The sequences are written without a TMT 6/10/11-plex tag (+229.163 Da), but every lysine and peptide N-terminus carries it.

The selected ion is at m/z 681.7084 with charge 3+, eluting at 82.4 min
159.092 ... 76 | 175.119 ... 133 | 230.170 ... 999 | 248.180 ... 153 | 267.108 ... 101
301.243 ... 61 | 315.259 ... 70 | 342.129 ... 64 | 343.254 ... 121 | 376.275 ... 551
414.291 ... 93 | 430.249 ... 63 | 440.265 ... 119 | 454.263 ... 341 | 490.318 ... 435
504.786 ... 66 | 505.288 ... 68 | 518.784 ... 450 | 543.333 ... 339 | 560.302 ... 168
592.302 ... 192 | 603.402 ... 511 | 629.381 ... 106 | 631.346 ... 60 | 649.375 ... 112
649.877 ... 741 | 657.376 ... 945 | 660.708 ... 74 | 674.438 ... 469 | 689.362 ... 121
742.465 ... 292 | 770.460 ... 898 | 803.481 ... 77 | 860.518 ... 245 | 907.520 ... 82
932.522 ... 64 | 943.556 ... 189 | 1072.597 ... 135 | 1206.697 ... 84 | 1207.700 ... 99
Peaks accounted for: 376.275 = y1 +K, 490.318 = y2 +N, 603.402 = y3 +L, 674.438 = y4 +A, 860.518 = y5 +W, 343.254 = b1 +L, 414.291 = b2 +A, 543.333 = b3 +E, 657.376 = b4 +N, 770.460 = b5 +I, 907.520 = b6 +H, 454.263 = b6²⁺, 518.784 = b7²⁺ +E, 592.302 = b8²⁺ +M(+15.99), 943.556 = y6-CH4SO, 1072.597 = y7-CH4SO, 315.259 = a1, 629.381 = a4, 742.465 = a5, 267.108 = int. HE, 159.092 = Imm-W, 230.170 = tag ion
Proposed sequence: LAENIHEM(+15.99)WALNK 0.99
Mass error: +0.4 ppm | Share of listed intensity explained: 77% | Bond coverage: 12 of 12 | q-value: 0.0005 | Protein's organism: Drosophila melanogaster | Residues the ladder does not order: none

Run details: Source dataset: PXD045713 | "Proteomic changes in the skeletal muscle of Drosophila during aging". Derived from Drosophila melanogaster. Recorded for this sample: run type: fraction series; strain: w1118; material: thorax (skeletal muscle), male; mixed conditions: age 1 week and 8 weeks; fraction: 2. The enzyme used for digestion was trypsin. The instrument in this experiment was Orbitrap Fusion; ions were fragmented by HCD.